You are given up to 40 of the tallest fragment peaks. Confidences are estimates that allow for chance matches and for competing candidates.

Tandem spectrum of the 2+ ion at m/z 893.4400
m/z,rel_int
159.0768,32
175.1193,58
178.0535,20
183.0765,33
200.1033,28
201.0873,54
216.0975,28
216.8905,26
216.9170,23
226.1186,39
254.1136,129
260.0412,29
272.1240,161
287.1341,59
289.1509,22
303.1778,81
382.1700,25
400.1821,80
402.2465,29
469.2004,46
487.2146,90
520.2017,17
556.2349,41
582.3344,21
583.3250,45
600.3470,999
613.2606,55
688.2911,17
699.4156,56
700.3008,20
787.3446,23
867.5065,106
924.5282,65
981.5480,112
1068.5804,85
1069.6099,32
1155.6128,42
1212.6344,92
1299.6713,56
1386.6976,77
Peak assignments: 175.1193 is y1, 303.1778 is y2, 402.2465 is y3, 600.3470 is y5, 699.4156 is y6, 867.5065 is y8, 924.5282 is y9, 981.5480 is y10, 1068.5804 is y11, 1155.6128 is y12, 1212.6344 is y13, 1299.6713 is y14, 1386.6976 is y15, 201.0873 is b2, 272.1240 is b3, 400.1821 is b4, 487.2146 is b5, 582.3344 is y5-H2O, 583.3250 is y5-NH3, 183.0765 is b2-H2O, 254.1136 is b3-H2O, 382.1700 is b4-H2O, 469.2004 is b5-H2O, 556.2349 is b6-H2O, 613.2606 is b7-H2O, 159.0768 is internal SA, 200.1033 is internal AQ, 216.0975 is internal QS, 226.1186 is internal GPA, 287.1341 is internal SAQ
Sequence: [Acetyl]-ASAQSSGSSGGPAVPTVQR (prob. 99%)
Elemental formula: C72H120N24O29; Calculated mass: 1784.8653 Da; Mass error: +0.1 ppm; Backbone bonds with an ion: 15 of 18; Protein: Staphylococcal nuclease domain-containing protein 1 (Snd1, Q66X93); Order not fixed by the main ion series: A1-S2, P12-A13, P15-T16

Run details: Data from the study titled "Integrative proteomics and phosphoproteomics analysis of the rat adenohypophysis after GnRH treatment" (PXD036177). The sample is from Rattus norvegicus. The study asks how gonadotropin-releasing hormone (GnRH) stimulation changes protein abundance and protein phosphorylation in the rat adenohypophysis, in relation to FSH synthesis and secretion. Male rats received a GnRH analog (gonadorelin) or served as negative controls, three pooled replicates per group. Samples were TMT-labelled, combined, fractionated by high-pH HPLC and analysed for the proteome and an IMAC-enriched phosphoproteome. The sample: material: adenohypophysis; multiplexed conditions: negative control and GnRH (gonadorelin) treated. Protein cleavage by trypsin. Note that the data were acquired on Q Exactive HF with HCD fragmentation.